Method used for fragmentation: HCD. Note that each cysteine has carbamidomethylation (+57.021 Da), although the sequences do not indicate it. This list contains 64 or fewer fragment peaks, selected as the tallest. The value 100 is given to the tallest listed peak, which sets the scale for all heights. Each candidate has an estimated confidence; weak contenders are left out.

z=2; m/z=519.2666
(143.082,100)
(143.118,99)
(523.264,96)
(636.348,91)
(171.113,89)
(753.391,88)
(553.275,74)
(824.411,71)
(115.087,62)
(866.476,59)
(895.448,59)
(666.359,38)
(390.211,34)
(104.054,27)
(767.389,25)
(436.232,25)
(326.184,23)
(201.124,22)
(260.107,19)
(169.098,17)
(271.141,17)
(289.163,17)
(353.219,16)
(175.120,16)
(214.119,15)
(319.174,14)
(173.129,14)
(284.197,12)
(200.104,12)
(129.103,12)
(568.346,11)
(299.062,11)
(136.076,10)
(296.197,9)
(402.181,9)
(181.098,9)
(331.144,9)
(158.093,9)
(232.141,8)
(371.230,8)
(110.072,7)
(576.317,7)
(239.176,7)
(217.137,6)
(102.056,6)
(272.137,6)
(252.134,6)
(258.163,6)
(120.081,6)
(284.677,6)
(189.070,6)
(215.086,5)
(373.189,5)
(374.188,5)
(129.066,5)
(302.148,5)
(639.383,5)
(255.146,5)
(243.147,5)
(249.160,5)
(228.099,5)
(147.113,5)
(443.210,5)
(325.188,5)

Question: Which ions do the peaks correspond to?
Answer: 175.120 (y1) | 232.141 (y2) | 289.163 (y3) | 436.232 (y4) | 523.264 (y5) | 636.348 (y6) | 767.389 (y7) | 824.411 (y8) | 895.448 (y9) | 143.082 (b2) | 214.119 (b3) | 271.141 (b4) | 402.181 (b5) | 158.093 (y1-NH3) | 272.137 (y3-NH3) | 115.087 (a2) | 243.147 (a4) | 374.188 (a5) | 129.066 (internal-AG) | 173.129 (internal-LS-CO) | 189.070 (internal-GM) | 200.104 (internal-AAG) | 201.124 (internal-LS) | 260.107 (internal-AGM) | 331.144 (internal-AAGM) | 373.189 (internal-AGML) | 104.054 (imm(M)) | 120.081 (imm(F))

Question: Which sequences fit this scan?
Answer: AAAGMLSFGGR
Assignment confidence: near certain

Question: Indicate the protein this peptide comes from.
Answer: Actin-related protein 2/3 complex subunit 1B (ARPC1B, O15143), residues 274 to 284.

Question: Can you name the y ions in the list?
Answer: y1, y2, y3, y4, y5, y6, y7, y8 and y9.

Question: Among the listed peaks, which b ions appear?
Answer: b2, b3, b4 and b5.